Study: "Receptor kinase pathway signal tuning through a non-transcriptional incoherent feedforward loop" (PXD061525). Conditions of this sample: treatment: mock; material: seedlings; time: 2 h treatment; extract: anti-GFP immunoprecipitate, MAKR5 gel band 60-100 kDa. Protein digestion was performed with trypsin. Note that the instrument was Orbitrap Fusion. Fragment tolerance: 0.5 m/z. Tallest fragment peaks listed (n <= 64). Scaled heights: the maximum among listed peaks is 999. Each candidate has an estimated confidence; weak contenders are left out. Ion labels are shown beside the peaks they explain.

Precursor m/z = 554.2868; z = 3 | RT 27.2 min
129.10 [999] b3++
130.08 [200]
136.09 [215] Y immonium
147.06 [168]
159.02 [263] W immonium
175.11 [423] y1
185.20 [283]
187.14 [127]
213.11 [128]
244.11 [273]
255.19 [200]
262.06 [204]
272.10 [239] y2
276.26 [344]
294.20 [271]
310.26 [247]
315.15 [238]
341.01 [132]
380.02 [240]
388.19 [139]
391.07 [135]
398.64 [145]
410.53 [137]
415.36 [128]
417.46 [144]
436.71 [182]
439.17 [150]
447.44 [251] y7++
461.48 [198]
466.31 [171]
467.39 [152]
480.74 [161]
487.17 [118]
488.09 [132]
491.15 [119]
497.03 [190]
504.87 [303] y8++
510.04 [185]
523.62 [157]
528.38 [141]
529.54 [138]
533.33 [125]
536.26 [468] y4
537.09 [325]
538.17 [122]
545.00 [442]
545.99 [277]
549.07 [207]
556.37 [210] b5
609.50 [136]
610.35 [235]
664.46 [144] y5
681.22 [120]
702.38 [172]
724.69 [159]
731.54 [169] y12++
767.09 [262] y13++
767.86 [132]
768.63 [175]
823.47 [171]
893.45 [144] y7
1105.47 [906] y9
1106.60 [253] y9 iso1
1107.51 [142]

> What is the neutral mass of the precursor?
1659.839 Da [(m/z − 1.00728) × 3].

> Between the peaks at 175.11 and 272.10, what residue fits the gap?
Observed 96.99, residue mass 97.05, matched to proline (P).

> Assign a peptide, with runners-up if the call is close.
KAGWLPDNDKTYPR
Probability correct: 0.99
Alternative assignments: none

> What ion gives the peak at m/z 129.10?
At m/z 129.10: b3++, corresponding to the first 3 residues (KAG), charge 2+.